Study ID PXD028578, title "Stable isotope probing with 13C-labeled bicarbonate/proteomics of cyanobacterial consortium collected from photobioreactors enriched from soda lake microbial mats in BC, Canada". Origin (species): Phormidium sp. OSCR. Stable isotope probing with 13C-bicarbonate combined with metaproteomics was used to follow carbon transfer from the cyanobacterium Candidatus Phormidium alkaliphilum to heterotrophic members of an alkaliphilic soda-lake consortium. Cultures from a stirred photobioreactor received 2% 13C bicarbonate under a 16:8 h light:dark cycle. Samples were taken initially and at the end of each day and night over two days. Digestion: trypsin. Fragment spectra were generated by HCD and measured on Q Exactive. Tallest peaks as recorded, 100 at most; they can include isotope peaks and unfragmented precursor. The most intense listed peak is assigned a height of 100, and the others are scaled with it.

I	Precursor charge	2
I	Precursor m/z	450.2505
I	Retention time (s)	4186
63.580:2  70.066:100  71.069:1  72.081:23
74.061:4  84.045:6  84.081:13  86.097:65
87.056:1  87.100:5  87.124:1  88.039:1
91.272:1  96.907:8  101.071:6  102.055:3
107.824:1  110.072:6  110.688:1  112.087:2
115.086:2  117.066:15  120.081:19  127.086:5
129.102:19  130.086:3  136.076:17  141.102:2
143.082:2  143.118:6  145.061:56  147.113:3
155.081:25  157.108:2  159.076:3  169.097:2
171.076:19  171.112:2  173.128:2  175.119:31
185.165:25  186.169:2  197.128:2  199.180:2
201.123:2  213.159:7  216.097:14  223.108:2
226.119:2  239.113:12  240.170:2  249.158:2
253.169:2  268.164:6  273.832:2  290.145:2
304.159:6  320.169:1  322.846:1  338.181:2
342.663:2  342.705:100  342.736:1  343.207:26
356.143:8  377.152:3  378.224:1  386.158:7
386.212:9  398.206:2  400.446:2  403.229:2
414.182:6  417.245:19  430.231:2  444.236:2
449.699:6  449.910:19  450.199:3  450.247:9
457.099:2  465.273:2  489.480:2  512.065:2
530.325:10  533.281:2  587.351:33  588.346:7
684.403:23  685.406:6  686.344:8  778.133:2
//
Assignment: SGAPGIIER
Certainty: secure
Molecular formula: C38H66N12O13
Mass error: -0.9 ppm
Matched intensity: 64%
Bond coverage: 7 of 8
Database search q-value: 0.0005
Assigned peaks:
| m/z | ion |
|---|---|
| 175.119 | y1 |
| 304.159 | y2 |
| 417.245 | y3 |
| 530.325 | y4 |
| 587.351 | y5 |
| 684.403 | y6 |
| 342.705 | y6++ |
| 378.224 | y7++ |
| 145.061 | b2 |
| 216.097 | b3 |
| 157.108 | y1-H2O |
| 117.066 | a2 |
| 450.247 | p++ |
| 127.086 | internal PG-CO |
| 141.102 | internal AP-CO |
| 143.118 | internal GI-CO |
| 155.081 | internal PG |
| 169.097 | internal AP |
| 171.112 | internal GI |
| 226.119 | internal GAP |
| 268.164 | internal PGI |
| 70.066 | imm(P) |
| 84.045 | imm(E-H2O) |
| 86.097 | imm(L/I) |
| 102.055 | imm(E) |
| 112.087 | imm(R-NH3) |
| 71.069 | imm(P) M+1 |
| 87.100 | imm(L/I) M+1 |
| 343.207 | y6++ M+1 |
| 685.406 | y6 M+1 |